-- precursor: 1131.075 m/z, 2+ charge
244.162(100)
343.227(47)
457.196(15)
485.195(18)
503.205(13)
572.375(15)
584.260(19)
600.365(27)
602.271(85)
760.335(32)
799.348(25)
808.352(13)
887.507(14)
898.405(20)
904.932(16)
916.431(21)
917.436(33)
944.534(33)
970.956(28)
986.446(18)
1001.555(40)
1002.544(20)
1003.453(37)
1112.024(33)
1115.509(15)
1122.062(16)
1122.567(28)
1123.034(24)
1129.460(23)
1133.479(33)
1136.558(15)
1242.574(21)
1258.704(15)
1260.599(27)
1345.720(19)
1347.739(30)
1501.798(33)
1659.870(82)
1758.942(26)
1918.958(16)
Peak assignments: y2 +PK (244.162), y3 +V (343.227), y6 +SGL (600.365), y9 +SSI (887.507), y10 +G (944.534), y11 +G (1001.555), y14 +GTV (1258.704), y15 +S (1345.720), y17 +GV (1501.798), y19 +GT (1659.870), y20 +V (1758.942), b6 (503.205), b7 +V (602.271), b9 +GT (760.335), b11 +GV (916.431), b12 +S (1003.453), b15 +GTV (1260.599), b6-H2O (485.195), b7-H2O (584.260), b10-H2O (799.348), b11-H2O (898.405), b15-H2O (1242.574), precursor-H2O²⁺ (1122.062), precursor-NH3²⁺ (1122.567)
Proposed peptides:
1. DGGSSVVGTGVSGTVGGSSISGLVPK (90%)
Elemental formula: C94H161N27O37
Monoisotopic mass: 2260.1547 Da
Share of listed intensity explained: 70%
Stretches of unproven order: D1-V6, G8-T9, G10-V11, G13-V15, S18-I20, S21-L23, P25-K26

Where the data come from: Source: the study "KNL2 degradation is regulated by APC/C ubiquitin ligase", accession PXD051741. Sample: Arabidopsis thaliana. Sample conditions: extract: IgG bead affinity purification, in-gel tryptic digest. Protein digestion was performed with trypsin. These spectra were measured on maXis.